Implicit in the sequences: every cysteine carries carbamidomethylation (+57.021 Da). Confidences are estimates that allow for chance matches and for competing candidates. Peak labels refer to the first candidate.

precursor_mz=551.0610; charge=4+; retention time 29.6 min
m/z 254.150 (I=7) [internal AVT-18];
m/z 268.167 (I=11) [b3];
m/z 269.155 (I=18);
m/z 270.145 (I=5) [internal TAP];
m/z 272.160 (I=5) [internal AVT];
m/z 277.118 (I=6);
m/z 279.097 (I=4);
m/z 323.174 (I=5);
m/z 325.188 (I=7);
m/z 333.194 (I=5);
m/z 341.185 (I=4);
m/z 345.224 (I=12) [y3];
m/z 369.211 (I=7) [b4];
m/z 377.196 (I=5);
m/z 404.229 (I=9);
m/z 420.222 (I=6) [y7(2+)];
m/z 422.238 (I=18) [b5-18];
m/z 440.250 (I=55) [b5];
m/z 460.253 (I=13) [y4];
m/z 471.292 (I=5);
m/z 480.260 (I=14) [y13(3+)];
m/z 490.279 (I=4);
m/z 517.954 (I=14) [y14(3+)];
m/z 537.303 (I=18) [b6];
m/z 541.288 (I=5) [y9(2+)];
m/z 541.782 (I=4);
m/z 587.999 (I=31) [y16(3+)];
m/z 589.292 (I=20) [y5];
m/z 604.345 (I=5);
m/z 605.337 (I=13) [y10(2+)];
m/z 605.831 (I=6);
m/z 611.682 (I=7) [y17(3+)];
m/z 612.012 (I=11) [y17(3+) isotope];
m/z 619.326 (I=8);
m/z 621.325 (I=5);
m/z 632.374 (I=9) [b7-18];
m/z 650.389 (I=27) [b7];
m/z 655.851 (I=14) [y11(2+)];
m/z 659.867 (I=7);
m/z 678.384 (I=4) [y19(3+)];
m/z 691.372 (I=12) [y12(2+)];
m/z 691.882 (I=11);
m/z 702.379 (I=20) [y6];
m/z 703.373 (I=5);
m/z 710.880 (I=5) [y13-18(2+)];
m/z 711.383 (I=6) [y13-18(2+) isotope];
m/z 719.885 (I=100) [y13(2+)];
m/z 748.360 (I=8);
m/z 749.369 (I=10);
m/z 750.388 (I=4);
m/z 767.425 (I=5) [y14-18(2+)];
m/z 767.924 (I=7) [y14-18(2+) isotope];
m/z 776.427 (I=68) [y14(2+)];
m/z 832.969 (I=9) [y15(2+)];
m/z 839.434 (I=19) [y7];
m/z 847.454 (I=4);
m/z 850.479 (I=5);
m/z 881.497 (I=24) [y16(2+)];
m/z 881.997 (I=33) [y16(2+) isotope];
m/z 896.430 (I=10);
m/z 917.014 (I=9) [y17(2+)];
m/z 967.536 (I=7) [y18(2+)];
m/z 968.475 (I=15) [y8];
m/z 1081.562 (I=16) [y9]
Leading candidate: PAVTAPIIGATKLEHLEDAVR
Confidence: high
Competing matches: none close
Elemental formula: C98H165N27O30; Calculated mass: 2200.2216 Da; Precursor error: -3.0 ppm; Observed mass: 2200.215 Da; Order taken from the database: P1-A2, A19-R21

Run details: Taxon: Myxococcus xanthus. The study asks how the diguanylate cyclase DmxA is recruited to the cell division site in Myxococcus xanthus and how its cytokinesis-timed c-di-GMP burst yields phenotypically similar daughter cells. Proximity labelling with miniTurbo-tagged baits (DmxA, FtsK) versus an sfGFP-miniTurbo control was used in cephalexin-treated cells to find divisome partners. Recorded for this sample: material: cells; treatment: biotin 100 µM and cephalexin 35 µg/ml; time: 4 h; medium: 1% CTT liquid medium; extract: streptavidin enrichment of biotinylated proteins, on-bead tryptic digest. The proteins were cleaved with trypsin. The instrument was Orbitrap Exploris 480, and the fragmentation method was HCD.